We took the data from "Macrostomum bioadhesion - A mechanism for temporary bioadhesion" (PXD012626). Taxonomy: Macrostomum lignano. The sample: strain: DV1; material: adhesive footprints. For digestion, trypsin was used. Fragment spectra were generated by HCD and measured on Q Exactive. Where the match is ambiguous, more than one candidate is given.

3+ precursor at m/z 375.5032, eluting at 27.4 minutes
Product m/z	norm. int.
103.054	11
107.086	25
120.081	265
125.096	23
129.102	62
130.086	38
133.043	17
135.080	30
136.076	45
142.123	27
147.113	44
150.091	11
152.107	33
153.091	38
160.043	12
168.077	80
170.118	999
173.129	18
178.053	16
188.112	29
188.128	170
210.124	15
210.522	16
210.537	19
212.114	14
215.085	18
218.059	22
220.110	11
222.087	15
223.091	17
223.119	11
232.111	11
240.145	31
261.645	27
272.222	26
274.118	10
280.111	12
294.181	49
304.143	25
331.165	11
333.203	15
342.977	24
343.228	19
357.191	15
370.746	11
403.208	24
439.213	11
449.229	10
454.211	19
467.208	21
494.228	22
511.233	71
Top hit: M(ox)RYFGC(cam)FK - 0.99
Molecular formula: C51H73N13O12S2; Observed mass: 1123.488 Da; Order not fixed by the main ion series: M1-R2
Fragment annotation:
- 147.11: y1
- 294.18: y2
- 454.21: y3
- 511.23: y4
- 304.14: b2
- 467.21: b3
- 129.10: y1-H2O
- 130.09: y1-NH3
- 240.15: b2-CH4SO
- 403.21: b3-CH4SO
- 439.21: a3
- 120.08: immonium F
- 133.04: immonium C(cam)
- 136.08: immonium Y